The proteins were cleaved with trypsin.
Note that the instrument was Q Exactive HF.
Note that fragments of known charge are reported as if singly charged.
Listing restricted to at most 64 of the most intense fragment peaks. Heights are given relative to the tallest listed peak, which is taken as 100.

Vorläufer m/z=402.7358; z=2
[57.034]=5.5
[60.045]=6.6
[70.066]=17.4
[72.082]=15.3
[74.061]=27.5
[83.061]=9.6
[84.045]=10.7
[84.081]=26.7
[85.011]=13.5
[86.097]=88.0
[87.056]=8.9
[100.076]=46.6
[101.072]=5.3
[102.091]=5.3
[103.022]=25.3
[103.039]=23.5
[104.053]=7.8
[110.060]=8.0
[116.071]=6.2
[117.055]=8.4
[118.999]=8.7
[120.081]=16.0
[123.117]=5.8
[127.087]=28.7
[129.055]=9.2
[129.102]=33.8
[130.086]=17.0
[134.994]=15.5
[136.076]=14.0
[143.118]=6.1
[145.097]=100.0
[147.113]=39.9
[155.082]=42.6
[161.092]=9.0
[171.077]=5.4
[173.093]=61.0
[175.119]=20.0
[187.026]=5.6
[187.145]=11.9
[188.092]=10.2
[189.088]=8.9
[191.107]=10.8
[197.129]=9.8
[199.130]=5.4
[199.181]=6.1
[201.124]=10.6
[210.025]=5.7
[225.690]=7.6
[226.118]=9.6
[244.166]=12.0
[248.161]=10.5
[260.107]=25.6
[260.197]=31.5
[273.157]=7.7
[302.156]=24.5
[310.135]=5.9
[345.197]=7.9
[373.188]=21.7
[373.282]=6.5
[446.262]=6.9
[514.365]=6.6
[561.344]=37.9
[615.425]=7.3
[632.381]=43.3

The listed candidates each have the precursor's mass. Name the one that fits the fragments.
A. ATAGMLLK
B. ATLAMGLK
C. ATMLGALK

Result: A, ATAGMLLK. b and y ions that find a matching peak: 6 for A, 4 for B and 4 for C.

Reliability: very strong, 98%
Ion assignments:
immonium T	74.061
immonium K-NH3	84.081
immonium L/I	86.097
immonium M	104.053
y1-H2O	129.102
y1-NH3	130.086
a2	145.097
y1	147.113
b2-H2O	155.082
b2	173.093
b3-H2O	226.118
internal AGM	260.107
y2	260.197
internal GML	302.156
internal AGML	373.188
y3	373.282
y5	561.344
y6	632.381